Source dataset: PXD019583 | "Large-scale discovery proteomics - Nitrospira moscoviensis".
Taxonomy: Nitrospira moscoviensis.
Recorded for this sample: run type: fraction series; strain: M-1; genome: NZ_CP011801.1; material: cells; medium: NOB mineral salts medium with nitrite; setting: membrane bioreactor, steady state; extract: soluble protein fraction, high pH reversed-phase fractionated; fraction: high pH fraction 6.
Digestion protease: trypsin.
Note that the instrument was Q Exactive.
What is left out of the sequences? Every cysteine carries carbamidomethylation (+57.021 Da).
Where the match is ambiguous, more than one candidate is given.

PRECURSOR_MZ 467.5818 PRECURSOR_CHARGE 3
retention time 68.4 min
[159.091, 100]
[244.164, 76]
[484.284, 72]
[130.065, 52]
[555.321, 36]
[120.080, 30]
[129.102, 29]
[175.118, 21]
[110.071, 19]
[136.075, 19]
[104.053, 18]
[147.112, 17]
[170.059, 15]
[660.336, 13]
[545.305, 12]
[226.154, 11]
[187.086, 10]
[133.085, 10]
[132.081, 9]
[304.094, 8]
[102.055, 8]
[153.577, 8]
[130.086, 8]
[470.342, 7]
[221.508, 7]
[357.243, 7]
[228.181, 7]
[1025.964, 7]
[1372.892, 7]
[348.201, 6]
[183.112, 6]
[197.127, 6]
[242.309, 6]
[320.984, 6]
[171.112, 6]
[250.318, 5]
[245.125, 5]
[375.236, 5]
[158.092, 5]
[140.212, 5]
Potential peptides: {"RVLDAWDGMLPK": "near certain"}
Molecular formula: C63H101N17O17S; Bond coverage: 7 of 11; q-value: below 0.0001; From protein: Glutamate synthase [NADPH] large chain (gltB, A0A0K2GHL8); Observed mass: 1399.724 Da
Assigned peaks:
m/z 147.112: y1
m/z 244.164: y2
m/z 357.243: y3
m/z 545.305: y5
m/z 660.336: y6
m/z 484.284: b4
m/z 555.321: b5
m/z 129.102: y1-18
m/z 130.086: y1-17
m/z 226.154: y2-18
m/z 120.080: b2-17^2
m/z 228.181: a2
m/z 304.094: int. DGM
m/z 104.053: imm M
m/z 159.091: imm W